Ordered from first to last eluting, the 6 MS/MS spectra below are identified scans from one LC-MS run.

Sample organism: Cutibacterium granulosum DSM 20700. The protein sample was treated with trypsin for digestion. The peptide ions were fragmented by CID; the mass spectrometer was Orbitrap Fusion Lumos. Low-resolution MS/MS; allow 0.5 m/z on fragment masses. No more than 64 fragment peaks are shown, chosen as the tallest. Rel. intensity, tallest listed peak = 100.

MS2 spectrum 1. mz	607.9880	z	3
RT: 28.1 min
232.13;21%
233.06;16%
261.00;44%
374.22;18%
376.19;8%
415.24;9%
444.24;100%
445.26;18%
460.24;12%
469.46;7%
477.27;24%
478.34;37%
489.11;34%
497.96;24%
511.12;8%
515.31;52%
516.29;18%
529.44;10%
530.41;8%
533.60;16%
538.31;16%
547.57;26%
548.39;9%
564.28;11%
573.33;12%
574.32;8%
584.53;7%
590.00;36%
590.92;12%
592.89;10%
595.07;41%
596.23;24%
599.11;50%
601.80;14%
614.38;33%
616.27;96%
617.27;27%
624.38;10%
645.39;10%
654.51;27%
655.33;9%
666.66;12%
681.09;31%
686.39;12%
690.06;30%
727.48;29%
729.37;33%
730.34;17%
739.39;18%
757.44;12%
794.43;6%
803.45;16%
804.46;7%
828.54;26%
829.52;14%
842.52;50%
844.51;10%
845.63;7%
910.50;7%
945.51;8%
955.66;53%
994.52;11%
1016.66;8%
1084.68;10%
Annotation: y(2) (232.13), y(4) (444.24), y(5) (515.31), y(6) (616.27), y(7) (729.37), y(8) (828.54), b(8) (794.43), b(10) (994.52), b(10)^2 (497.96), b(11)^2 (547.57), b(13)^2 (654.51), b(14)^2 (690.06), y(9)-NH3 (910.50), b(11)-H2O^2 (538.31), b(12)-H2O^2 (595.07), b(13)-H2O^2 (645.39), b(14)-H2O^2 (681.09), y(4) iso1 (445.26), y(5) iso1 (516.29), y(6) iso1 (617.27), y(7) iso1 (730.34), y(8) iso1 (829.52)
Candidate: EGHDKVGATVVLTAPDGR
Confidence: highly likely
Other contenders: -
Molecular formula: C77H128N24O27
Mass error: +2.2 ppm
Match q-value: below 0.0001
Protein's organism: Cutibacterium granulosum
Order not shown by the fragments: E1-A8, T9-V10, P15-D16, G17-R18

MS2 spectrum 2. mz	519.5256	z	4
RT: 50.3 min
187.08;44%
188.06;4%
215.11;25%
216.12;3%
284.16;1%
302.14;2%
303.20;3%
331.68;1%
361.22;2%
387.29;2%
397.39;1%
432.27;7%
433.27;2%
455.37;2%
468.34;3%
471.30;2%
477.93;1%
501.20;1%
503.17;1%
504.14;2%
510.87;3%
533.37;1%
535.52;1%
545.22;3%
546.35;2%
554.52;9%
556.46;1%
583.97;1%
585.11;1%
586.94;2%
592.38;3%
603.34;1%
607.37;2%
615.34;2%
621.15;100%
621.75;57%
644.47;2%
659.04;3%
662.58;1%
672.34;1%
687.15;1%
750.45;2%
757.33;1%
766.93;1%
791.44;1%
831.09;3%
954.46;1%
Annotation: y(2) (361.22), y(3) (432.27), y(4) (545.22), y(5) (644.47), y(10)^2 (607.37), y(14)^2 (831.09), y(14)^3 (554.52), y(16)^3 (621.15), b(2) (215.11), a(2) (187.08), y(3) iso1 (433.27)
Candidate: TISIGMMKPNKDDVIAWR
Confidence: almost certain
Other contenders: -
Molecular formula: C91H151N25O26S2
Mass error: +1.4 ppm
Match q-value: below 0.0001
Order not shown by the fragments: T1-I2, S3-I4, G5-K8, P9-D13, W17-R18

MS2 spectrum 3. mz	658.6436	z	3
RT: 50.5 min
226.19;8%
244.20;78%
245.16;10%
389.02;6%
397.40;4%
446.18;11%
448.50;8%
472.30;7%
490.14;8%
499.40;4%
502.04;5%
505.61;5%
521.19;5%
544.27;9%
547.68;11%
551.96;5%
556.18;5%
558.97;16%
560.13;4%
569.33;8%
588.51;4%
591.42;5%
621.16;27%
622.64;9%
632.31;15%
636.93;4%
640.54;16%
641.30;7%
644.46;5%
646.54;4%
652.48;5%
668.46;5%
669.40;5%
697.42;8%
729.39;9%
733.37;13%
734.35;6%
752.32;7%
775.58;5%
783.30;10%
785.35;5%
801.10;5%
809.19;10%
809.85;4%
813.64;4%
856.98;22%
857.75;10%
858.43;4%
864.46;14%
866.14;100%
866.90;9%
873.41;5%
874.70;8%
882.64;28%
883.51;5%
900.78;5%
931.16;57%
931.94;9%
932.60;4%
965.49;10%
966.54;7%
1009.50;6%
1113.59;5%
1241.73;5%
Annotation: y(2) (244.20), y(4) (472.30), y(5) (632.31), y(6) (733.37), y(7) (864.46), y(8) (965.49), y(13)^2 (801.10), y(14)^2 (882.64), y(15)^2 (931.16), b(8) (1009.50), b(10) (1241.73), b(14)^2 (866.14), y(2)-H2O (226.19), b(14)-H2O^2 (856.98), y(15)^3 or b(10)^2 (621.16), y(6) iso1 (734.35), y(8) iso1 (966.54)
Candidate: IPYYTHSFTMTC[Carbamidomethyl]LDPK
Confidence: almost certain
Other contenders: -
Molecular formula: C90H132N20O26S2
Mass error: +1.3 ppm
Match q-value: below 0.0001
Protein's organism: Cutibacterium granulosum
Order not shown by the fragments: Y4-F8, L13-D14, P15-K16

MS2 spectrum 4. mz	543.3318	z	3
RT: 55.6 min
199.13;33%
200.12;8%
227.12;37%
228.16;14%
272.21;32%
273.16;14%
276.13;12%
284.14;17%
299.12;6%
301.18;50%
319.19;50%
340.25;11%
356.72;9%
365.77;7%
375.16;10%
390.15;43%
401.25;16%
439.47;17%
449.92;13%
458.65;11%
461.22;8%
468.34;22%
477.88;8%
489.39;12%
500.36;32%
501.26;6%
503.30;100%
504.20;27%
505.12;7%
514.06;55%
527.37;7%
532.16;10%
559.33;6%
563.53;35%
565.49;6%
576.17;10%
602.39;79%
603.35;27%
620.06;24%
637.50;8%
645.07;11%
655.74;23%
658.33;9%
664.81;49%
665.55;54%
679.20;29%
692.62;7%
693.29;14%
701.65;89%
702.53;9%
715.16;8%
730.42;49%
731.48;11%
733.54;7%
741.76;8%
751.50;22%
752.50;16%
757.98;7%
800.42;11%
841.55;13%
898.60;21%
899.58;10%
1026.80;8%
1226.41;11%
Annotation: y(3) (319.19), y(4) (390.15), y(5) (503.30), y(6) (602.39), y(7) (730.42), y(7)^2 (365.77), y(8)^2 (439.47), y(10)^2 (532.16), y(12)^2 (645.07), y(13)^2 (701.65), y(14)^2 (757.98), b(2) (227.12), b(3) (340.25), b(4) (468.34), b(5) (565.49), b(7) (751.50), b(8) (898.60), b(8)^2 (449.92), b(9)^2 (514.06), b(10)^2 (563.53), b(11)^2 (620.06), b(12)^2 (655.74), b(14)^2 (741.76), y(7)-H2O^2 (356.72), y(13)-H2O^2 (692.62), b(7)-H2O (733.54), a(2) (199.13), y(5) iso1 (504.20), y(6) iso1 (603.35), y(7) iso1 (731.48), b(8) iso1 (899.58)
Candidate: LLLKPVSFQVIAGDK
Confidence: almost certain
Other contenders: -
Molecular formula: C77H130N18O20
Mass error: +1.7 ppm
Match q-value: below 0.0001
Protein's organism: Cutibacterium granulosum
Order not shown by the fragments: V6-S7, G13-D14

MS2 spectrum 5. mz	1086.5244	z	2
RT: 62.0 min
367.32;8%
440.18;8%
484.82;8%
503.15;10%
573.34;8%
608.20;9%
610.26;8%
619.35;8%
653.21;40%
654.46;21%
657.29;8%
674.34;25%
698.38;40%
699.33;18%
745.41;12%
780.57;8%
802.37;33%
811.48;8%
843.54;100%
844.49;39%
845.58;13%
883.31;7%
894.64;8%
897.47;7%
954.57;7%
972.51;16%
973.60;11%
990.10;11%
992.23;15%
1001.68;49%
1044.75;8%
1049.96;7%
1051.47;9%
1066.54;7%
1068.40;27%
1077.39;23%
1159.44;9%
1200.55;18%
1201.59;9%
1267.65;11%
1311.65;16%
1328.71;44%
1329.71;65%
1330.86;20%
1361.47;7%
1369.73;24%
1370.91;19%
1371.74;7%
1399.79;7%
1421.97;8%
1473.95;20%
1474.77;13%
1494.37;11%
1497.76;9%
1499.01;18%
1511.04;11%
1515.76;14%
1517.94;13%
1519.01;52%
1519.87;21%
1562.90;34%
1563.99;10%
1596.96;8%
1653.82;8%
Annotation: y(9) (843.54), y(10) (972.51), y(13) (1328.71), y(14) (1399.79), y(15) (1562.90), y(20)^2 (1001.68), b(7) (610.26), b(12) (1200.55), b(13) (1329.71), y(10)-H2O (954.57), a(8) (745.41), y(13)-NH3 or b(13)-H2O (1311.65), p-H2O^2 (1077.39), y(10) iso1 (973.60), b(12) iso1 (1201.59), b(13) iso1 (1330.86), y(15) iso1 (1563.99)
Candidate: AVPADGVYAGWLEPSSGPDAGR
Confidence: highly likely
Other contenders: -
Molecular formula: C96H142N26O32
Mass error: +2.7 ppm
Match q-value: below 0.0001
Order not shown by the fragments: A1-V2, P3-V7, G10-L12, P14-R22

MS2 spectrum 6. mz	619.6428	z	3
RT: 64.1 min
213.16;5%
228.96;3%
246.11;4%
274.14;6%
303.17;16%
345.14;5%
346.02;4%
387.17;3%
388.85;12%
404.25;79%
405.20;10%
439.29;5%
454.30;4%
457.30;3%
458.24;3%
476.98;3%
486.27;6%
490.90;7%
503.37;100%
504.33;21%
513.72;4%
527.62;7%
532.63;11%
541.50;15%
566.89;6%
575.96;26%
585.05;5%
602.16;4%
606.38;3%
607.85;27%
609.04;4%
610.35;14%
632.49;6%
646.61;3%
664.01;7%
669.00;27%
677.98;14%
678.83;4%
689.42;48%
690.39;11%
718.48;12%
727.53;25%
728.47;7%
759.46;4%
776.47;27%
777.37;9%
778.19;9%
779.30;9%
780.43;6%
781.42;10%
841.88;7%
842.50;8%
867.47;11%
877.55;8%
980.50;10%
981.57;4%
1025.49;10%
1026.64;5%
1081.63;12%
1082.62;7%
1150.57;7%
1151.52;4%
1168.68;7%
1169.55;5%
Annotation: y(2) (303.17), y(3) (404.25), y(4) (503.37), y(5) (689.42), y(6) (776.47), y(6)^2 (388.85), y(7) (877.55), y(7)^2 (439.29), y(13)^2 (779.30), b(8) (867.47), b(9) (980.50), b(10) (1081.63), b(10)^2 (541.50), b(11) (1168.68), b(11)^2 (585.05), b(12)^2 (677.98), b(13)^2 (727.53), b(15)^2 (841.88), y(4)-NH3 (486.27), y(6)-NH3 (759.46), b(11)-H2O (1150.57), b(12)-H2O^2 (669.00), b(13)-H2O^2 (718.48), y(3) iso1 (405.20), y(4) iso1 (504.33), y(5) iso1 (690.39), y(6) iso1 (777.37), b(9) iso1 (981.57), b(10) iso1 (1082.62), b(11)-H2O iso1 (1151.52), b(11) iso1 (1169.55)
Candidate: DLASHDIDLTSWVTQR
Confidence: almost certain
Other contenders: -
Molecular formula: C80H125N23O28
Mass error: +0.1 ppm
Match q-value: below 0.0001
Protein's organism: Cutibacterium granulosum
Order not shown by the fragments: D1-A3, S4-D8